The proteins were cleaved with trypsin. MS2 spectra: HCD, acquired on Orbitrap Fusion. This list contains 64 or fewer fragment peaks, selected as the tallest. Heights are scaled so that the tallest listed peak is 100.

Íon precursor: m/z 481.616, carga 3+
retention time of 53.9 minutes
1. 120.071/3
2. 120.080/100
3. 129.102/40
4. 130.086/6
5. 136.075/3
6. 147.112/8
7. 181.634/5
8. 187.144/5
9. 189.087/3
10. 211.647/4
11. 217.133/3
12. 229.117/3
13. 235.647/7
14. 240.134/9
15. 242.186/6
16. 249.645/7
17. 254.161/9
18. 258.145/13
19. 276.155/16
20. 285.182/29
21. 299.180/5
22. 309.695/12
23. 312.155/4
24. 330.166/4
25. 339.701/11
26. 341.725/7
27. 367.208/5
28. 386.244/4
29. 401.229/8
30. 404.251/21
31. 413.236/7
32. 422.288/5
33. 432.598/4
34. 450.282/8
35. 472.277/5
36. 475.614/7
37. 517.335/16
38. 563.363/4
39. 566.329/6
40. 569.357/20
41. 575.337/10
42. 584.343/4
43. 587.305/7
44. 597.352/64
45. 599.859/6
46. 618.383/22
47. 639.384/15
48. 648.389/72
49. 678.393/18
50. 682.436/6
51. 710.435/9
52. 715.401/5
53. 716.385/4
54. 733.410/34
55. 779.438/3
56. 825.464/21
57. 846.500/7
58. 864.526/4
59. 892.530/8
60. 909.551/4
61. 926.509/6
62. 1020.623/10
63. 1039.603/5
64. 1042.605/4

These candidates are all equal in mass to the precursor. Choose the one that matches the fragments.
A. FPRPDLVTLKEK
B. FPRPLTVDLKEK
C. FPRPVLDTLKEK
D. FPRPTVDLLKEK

Pick C, FPRPVLDTLKEK. Number of matched b and y ions: 16 for A, 12 for B, 21 for C and 12 for D.

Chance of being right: 0.99
Assignments:
147.112 y1 +K
276.155 y2 +E
404.251 y3 +K
517.335 y4 +L
618.383 y5 +T
309.695 y5++
733.410 y6 +D
367.208 y6++
846.500 y7 +L
599.859 y10++ +RPV
648.389 y11++ +P
401.229 b3 +FPR
249.645 b4++ +P
597.352 b5 +V
299.180 b5++
710.435 b6 +L
825.464 b7 +D
413.236 b7++
926.509 b8 +T
1039.603 b9 +L
584.343 b10++ +K
129.102 y1-H2O
130.086 y1-NH3
258.145 y2-H2O
386.244 y3-H2O
715.401 y6-H2O
716.385 y6-NH3
639.384 y11-H2O++
217.133 a2
569.357 a5
682.436 a6
475.614 p-H2O+++
229.117 internal LD
242.186 internal LK
254.161 internal PR
312.155 internal LDT-H2O
330.166 internal LDT
450.282 internal PRPV
472.277 internal TLKE
563.363 internal PRPVL
678.393 internal PRPVLD
120.080 F immonium